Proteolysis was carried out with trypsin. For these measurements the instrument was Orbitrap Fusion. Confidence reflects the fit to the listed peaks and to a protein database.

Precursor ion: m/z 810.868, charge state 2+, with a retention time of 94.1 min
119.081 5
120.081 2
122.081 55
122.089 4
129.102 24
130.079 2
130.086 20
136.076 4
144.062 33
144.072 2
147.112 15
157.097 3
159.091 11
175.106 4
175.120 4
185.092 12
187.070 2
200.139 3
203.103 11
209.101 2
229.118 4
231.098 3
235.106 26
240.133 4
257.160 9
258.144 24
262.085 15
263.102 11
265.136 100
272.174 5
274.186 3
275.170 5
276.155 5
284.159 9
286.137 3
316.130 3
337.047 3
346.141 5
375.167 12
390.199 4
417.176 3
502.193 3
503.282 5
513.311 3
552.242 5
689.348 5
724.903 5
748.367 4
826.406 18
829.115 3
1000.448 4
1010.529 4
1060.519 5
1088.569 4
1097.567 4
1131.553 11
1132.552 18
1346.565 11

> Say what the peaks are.
147.112 [y1] | 275.170 [y2] | 390.199 [y3] | 503.282 [y4] | 689.348 [y6] | 826.406 [y7] | 1010.529 [y9] | 1097.567 [y10] | 263.102 [b2] | 1346.565 [b12] | 129.102 [y1-H2O] | 130.086 [y1-NH3] | 257.160 [y2-H2O] | 258.144 [y2-NH3] | 346.141 [b3-H2O] | 235.106 [a2] | 120.081 [immonium F]

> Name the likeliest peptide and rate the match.
  DFTC(cam)SAIHADLDQK [0.99]

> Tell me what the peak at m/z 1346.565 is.
The identity of the m/z 1346.565 peak is b12: the first 12 residues (DFTCSAIHADLD), charge 1+.

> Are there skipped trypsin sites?
None were missed.

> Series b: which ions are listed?
b2 and b12.